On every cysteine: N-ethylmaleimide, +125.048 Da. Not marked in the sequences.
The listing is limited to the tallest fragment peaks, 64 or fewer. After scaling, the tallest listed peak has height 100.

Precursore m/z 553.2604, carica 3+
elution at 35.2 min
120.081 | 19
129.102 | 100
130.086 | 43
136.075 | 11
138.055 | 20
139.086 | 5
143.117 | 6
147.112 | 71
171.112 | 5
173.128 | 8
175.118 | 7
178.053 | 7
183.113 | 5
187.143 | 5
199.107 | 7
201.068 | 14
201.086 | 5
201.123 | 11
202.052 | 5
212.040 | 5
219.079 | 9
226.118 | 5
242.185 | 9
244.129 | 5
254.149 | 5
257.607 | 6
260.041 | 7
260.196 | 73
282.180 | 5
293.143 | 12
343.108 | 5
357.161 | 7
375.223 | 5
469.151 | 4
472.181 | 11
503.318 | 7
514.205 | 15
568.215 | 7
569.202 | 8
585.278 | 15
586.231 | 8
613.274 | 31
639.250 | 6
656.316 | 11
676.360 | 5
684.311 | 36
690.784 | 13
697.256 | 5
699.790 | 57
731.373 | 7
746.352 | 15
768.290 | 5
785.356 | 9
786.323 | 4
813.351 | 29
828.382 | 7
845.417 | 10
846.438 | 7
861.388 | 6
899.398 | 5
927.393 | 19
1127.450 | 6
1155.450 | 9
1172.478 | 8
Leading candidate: CREVAENCKDIK
Confidence: very strong, 99%
Modified residues: only the fixed ones
Calculated mass: 1656.7600 Da
Share of listed intensity explained: 74%
Bond coverage: 9 of 11
Protein: Isocitrate dehydrogenase [NAD] subunit alpha, mitochondrial (Idh3a, Q99NA5)
Stretches of unproven order: C1-E3
Marked peaks: {"y1": 147.112, "y2": 260.196, "y3": 375.223, "y4": 503.318, "y5": 731.373, "y6": 845.417, "b3": 514.205, "b3 2+": 257.607, "b4": 613.274, "b5": 684.311, "b6": 813.351, "b7": 927.393, "b8": 1155.450, "b10 2+": 699.790, "y1-H2O": 129.102, "y1-NH3": 130.086, "y2-H2O": 242.185, "y6-NH3": 828.382, "b10-H2O 2+": 690.784, "a1": 201.068, "a4": 585.278, "a5": 656.316, "a6": 785.356, "a7": 899.398, "a8": 1127.450, "VA-CO internal": 143.117, "VA internal": 171.112, "AE internal": 201.086, "KD internal": 244.129, "NC internal": 343.108, "CK internal": 357.161, "CKD internal": 472.181, "NCKD internal": 586.231}

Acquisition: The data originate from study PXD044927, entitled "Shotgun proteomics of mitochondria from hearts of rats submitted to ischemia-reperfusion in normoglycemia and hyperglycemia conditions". Sample organism: Rattus norvegicus. Mitochondria isolated from perfused hearts; proteins briefly run into SDS-PAGE, single band excised, trypsin digested; label-free LC-MS/MS on Q Exactive HF. Conditions of this sample: material: cardiac mitochondria; treatment: ex vivo ischemia-reperfusion; medium: hyperglycemic Krebs-Henseleit buffer. The digest was prepared with trypsin. These spectra were measured on Q Exactive HF.